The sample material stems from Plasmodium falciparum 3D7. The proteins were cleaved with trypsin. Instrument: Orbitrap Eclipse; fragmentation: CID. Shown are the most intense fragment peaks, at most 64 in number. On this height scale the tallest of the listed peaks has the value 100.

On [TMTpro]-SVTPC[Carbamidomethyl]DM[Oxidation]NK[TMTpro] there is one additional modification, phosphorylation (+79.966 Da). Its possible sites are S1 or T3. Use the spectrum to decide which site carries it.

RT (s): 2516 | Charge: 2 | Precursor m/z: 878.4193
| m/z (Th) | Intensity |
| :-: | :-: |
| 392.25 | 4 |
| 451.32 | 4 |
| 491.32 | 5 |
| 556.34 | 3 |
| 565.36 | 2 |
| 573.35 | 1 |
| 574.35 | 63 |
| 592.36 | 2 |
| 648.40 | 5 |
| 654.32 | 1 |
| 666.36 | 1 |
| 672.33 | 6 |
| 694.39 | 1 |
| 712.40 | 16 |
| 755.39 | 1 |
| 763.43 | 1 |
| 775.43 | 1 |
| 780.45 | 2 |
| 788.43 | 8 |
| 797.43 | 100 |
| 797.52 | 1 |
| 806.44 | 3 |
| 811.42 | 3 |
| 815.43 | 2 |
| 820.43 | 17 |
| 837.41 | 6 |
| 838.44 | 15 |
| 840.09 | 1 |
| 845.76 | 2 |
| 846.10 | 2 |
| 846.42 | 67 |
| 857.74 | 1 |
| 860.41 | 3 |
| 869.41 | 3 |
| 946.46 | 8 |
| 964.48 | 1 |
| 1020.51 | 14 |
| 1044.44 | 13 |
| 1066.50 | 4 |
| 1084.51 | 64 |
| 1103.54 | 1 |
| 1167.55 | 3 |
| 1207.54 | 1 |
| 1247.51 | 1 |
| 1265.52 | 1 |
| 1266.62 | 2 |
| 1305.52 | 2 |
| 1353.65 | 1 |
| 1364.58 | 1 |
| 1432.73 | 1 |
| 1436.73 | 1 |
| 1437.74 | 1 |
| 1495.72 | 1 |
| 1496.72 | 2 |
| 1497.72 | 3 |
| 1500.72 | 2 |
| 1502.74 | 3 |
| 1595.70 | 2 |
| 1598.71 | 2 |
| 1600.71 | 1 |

The site is T3, that is, [TMTpro]-SVT[Phospho]PC[Carbamidomethyl]DM[Oxidation]NK[TMTpro]. On the basis of b1 at 392.25, b2 at 491.32 and y7 at 1265.52, the site that fits is T3, not S1.

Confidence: 0.99
Interpreted peaks:
* 392.25 = b1
* 451.32 = y1
* 491.32 = b2
* 565.36 = y2
* 574.35 = b3-H3PO4
* 648.40 = y3-CH4SO
* 654.32 = b3-H2O
* 672.33 = b3
* 694.39 = y3-H2O
* 712.40 = y3
* 763.43 = y4-CH4SO
* 846.42 = precursor-CH4SO++
* 869.41 = precursor-H2O++
* 946.46 = b6-H3PO4
* 1020.51 = y6-CH4SO
* 1044.44 = b6
* 1066.50 = y6-H2O
* 1084.51 = y6
* 1167.55 = y7-H3PO4
* 1207.54 = b8-H3PO4
* 1247.51 = y7-H2O
* 1265.52 = y7
* 1266.62 = y8-H3PO4
* 1305.52 = b8
* 1364.58 = y8